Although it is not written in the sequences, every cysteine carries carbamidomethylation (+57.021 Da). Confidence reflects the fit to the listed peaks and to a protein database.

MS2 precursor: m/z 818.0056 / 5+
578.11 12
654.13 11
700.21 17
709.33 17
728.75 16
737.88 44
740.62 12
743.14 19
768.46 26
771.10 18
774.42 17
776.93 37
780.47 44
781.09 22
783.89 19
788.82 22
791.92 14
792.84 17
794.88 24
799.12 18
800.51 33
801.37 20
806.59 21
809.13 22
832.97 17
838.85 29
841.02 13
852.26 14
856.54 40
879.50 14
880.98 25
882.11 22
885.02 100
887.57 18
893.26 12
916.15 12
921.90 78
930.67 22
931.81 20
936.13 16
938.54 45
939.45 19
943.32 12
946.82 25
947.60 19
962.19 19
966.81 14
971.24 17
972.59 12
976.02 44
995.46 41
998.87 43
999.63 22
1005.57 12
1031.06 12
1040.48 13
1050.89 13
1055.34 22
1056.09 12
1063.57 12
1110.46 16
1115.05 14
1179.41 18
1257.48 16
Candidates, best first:
1) GMNTFLFRPHCGEAGALTHLMTAFMIADNISHGLNLK (0.99)
Chemical formula: C180H281N51O50S4
Calculated monoisotopic mass: 4084.9896 Da
Error: +0.5 ppm
Explained intensity: 15%
Residues whose order the peaks leave open: G1-E13, A14-L17, H19-L20, M21-A27, N29-I30, S31-K37
Fragment annotation:
938.54 y17++
737.88 b20+++
995.46 y9
768.46 y7
930.67 b17++
774.42 b13++
1110.46 y10
1063.57 y19++

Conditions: The proteins were cleaved with trypsin. Fragmentation method: CID. Fragment masses are of low resolution, good to about 0.5 m/z.